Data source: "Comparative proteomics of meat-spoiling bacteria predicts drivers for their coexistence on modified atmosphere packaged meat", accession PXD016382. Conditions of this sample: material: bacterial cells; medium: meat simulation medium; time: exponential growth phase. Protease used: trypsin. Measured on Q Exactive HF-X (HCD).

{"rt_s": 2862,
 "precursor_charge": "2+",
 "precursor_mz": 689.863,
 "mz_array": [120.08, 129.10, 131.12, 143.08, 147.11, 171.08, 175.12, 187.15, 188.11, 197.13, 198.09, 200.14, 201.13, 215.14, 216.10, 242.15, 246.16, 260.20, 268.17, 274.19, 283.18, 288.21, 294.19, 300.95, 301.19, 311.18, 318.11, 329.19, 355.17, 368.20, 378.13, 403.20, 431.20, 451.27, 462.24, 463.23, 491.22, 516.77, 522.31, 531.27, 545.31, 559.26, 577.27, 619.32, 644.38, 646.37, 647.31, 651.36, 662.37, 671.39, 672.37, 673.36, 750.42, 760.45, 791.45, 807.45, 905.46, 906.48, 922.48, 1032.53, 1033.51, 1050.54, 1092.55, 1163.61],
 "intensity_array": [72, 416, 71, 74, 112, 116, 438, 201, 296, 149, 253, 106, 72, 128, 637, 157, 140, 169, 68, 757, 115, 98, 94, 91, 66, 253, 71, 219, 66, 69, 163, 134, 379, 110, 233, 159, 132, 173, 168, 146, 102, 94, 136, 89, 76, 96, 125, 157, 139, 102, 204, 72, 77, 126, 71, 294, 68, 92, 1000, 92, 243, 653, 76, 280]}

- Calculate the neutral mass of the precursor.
  With 1.00728 as the proton mass, (m/z − 1.00728) × 2 = 1377.711 Da.

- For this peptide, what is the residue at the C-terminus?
  Arginine, symbol R.

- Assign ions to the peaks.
  - y1 +R, 175.12
- y2 +L, 288.21
- y3 +Y, 451.27
- y4 +A, 522.31
- y5 +E, 651.36
- y6 +V, 750.42
- y7 +G, 807.45
- y8 +N(deam), 922.48
- y9 +Q, 1050.54
- b2 +NT, 216.10
- b3 +L, 329.19
- y9-H2O, 1032.53
- y9-NH3, 1033.51
- y9-H2O^2+, 516.77
- b2-H2O, 198.09
- b3-H2O, 311.18
- a2, 188.11
- a3, 301.19
- internal TL-CO, 187.15
- internal TL-H2O, 197.13
- internal TL, 215.14
- internal LQ, 242.15
- internal VEAY, 463.23

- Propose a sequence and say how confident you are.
  NTLQN(deam)GVEAYLR (prob. 0.99)

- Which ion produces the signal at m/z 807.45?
  m/z 807.45 = y7; the last 7 residues (GVEAYLR), charge 1+.

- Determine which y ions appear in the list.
  y1, y2, y3, y4, y5, y6, y7, y8 and y9.